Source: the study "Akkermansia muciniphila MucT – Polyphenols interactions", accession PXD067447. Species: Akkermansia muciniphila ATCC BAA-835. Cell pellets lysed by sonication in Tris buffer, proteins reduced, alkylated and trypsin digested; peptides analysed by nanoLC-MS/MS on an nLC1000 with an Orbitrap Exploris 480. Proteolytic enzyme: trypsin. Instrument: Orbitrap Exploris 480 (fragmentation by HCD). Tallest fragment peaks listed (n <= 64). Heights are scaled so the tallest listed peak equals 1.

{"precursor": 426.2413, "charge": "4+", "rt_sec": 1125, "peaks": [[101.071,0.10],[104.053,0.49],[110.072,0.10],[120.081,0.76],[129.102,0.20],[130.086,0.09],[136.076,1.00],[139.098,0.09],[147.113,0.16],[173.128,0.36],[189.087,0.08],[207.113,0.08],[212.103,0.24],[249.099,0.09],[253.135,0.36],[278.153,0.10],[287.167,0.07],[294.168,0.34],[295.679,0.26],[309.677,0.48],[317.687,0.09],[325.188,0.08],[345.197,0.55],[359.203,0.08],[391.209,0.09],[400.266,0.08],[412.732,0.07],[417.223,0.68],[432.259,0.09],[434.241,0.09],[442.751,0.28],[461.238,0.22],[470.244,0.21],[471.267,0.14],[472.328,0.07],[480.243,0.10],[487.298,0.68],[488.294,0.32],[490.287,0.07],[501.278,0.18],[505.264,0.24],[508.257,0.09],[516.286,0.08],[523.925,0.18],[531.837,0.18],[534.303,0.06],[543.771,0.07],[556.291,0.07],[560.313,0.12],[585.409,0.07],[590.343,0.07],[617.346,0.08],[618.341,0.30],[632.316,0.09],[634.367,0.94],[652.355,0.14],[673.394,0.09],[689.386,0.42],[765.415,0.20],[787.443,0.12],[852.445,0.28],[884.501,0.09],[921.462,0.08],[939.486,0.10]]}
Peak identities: 432.259 -> y3+, 560.313 -> y4+, 673.394 -> y5+, 787.443 -> y6+, 884.501 -> y7+, 442.751 -> y7++, 516.286 -> y8++, 501.278 -> y12+++, 534.303 -> y13+++, 471.267 -> b4+, 434.241 -> y7-NH3++, 278.153 -> b5-NH3++, 173.128 -> a2+, 287.167 -> a3+, 101.071 -> imm Q, 120.081 -> imm F
Suggested sequence: TVNRTVFPNLQEKR
How sure: 0.99
Other contenders: none found
Molecular formula: C74H124N24O22
Mass error: +2.3 ppm
Bonds covered: 9 of 13
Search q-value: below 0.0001
Species: Akkermansia muciniphila
Neutral mass: 1700.936 Da
Probably co-isolated: RHPNIAYSMFSRPK, charge 4, m/z 426.73; its peaks: 147.113 -> y1+, 294.168 -> b2+, 400.266 -> y3+, 487.298 -> y4+, 505.264 -> b4+, 634.367 -> y5+, 689.386 -> b6+, 852.445 -> b7+, 939.486 -> b8+